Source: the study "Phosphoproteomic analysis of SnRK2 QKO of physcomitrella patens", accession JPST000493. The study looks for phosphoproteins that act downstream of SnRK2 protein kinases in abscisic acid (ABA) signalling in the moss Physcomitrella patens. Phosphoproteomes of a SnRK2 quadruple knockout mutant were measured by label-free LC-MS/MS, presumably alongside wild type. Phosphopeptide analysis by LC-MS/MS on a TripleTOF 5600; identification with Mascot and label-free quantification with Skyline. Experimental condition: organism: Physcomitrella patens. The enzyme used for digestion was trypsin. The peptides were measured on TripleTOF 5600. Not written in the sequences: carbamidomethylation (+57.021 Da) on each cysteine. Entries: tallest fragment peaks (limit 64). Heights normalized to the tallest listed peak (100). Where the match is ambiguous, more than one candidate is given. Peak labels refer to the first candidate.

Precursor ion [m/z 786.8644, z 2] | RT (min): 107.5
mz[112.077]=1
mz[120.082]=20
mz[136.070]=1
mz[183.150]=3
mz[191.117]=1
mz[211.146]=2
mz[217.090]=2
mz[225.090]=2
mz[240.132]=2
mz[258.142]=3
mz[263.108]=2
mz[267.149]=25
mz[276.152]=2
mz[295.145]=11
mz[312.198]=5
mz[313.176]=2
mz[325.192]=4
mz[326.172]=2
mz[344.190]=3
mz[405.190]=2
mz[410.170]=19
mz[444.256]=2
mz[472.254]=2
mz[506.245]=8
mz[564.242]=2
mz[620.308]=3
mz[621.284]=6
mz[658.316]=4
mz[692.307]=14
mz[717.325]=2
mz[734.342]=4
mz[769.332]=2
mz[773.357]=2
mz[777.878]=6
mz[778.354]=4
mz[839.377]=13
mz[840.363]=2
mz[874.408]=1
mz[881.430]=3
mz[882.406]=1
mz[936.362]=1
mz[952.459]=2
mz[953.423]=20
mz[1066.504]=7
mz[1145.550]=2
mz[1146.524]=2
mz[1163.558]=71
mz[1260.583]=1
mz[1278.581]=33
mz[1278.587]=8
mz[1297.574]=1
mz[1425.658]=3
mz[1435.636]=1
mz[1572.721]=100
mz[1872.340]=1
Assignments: 276.152 y2; 405.190 y3; 506.245 y4; 692.307 y6; 839.377 y7; 953.423 y8; 1066.504 y9; 1163.558 y10; 1278.587 y11; 1425.658 y12; 295.145 b2; 410.170 b3; 620.308 b5; 734.342 b6; 881.430 b7; 952.459 b8; 1297.574 b11; 258.142 y2-H2O; 1145.550 y10-H2O; 1146.524 y10-NH3; 1260.583 y11-H2O; 717.325 b6-NH3; 267.149 a2; 778.354 precursor-NH3²⁺; 1572.721 precursor; 183.150 int. PL-CO; 211.146 int. PL; 326.172 int. DPL; 472.254 int. PLNF; 658.316 int. PLNFAD; 120.082 imm. F
Matches:
1) FFDPLNFADTEEK [confident, 99%]
Modified residues: none
Monoisotopic mass: 1571.7144 Da
Explained intensity: 81%
Cleavages seen: 11 of 12
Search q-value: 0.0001
Observed mass: 1571.714 Da